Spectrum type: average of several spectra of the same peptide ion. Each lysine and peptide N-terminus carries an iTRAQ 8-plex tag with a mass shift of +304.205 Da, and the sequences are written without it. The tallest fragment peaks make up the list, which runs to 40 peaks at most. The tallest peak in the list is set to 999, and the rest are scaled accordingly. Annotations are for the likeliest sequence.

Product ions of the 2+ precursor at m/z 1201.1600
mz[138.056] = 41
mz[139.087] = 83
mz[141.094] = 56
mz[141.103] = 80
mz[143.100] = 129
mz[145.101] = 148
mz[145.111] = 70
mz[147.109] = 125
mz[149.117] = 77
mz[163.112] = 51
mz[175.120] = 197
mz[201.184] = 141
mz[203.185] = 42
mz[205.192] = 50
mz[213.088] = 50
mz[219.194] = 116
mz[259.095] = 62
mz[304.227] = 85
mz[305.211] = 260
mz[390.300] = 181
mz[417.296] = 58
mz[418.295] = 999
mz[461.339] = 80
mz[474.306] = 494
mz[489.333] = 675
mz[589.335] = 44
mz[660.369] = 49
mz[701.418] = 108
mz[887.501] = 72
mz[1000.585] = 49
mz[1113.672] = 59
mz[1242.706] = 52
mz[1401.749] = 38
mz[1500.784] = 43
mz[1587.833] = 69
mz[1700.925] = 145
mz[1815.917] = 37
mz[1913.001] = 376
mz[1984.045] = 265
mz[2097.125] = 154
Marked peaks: 175.120 (y1 +R), 474.306 (y4 +SLV), 589.335 (y5 +D), 660.369 (y6 +A), 887.501 (y8 +QV), 1000.585 (y9 +I), 1113.672 (y10 +L), 1242.706 (y11 +E), 1500.784 (y13 +EE), 1587.833 (y14 +S), 1700.925 (y15 +L), 1815.917 (y16 +D), 1913.001 (y17 +P), 1984.045 (y18 +A), 418.295 (b1 +I), 489.333 (b2 +A), 701.418 (b4 +PD), 1401.749 (b10), 390.300 (a1), 461.339 (a2), 213.088 (internal PD), 259.095 (internal EE), 305.211 (tag ion)
Candidate: IAPDLSEEELIQVADSLVR - confident, 99%
PTMs: only the fixed ones
Formula: C98[13C]7H177N26[15N]O36
Matched intensity: 75%
From protein: Dihydroorotate dehydrogenase (quinone) (pyrD, P0A7E1)
Position in protein: 218-236
Taxon: Escherichia coli

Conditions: Sample source (organism): Escherichia coli. Fragmentation method: HCD.